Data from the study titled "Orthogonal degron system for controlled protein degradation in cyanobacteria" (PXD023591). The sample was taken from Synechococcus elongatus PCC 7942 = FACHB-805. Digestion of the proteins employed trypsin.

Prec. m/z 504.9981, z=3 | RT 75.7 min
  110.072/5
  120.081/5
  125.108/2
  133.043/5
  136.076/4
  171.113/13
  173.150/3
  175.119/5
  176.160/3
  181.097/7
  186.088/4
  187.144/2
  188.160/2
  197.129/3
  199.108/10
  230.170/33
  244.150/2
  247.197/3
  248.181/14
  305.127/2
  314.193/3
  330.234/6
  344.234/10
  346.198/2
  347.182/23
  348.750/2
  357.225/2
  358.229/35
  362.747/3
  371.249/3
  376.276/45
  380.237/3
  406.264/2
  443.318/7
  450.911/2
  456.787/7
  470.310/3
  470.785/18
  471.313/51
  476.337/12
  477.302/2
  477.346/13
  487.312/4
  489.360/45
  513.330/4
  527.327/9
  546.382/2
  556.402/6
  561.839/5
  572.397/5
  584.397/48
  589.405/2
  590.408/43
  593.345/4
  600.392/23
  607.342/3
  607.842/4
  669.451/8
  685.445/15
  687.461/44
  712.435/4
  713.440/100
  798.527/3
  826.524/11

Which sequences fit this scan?
[TMT6plex]-QLLEIPTLK[TMT6plex] (0.99)

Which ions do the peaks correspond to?
b4+: 713.440
b2+: 471.313
b3+: 584.397
y2+: 489.360
y1+: 376.276
y4+: 687.461
y3+: 590.408
b1+: 358.229
whole tag: 230.170
a4+: 685.445
internal PT-CO: 171.113
b5+: 826.524
y4++: 344.234
internal PT: 199.108
y4-H2O+: 669.451
a2+: 443.318
y6-NH3++: 456.787
internal PT-H2O: 181.097
a1+: 330.234
a3+: 556.402
y3-H2O+: 572.397
y7-NH3++: 513.330
a5+: 798.527

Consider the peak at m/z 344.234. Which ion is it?
Assignment for m/z 344.234: y4++, i.e. the last 4 residues (PTLK), charge 2+.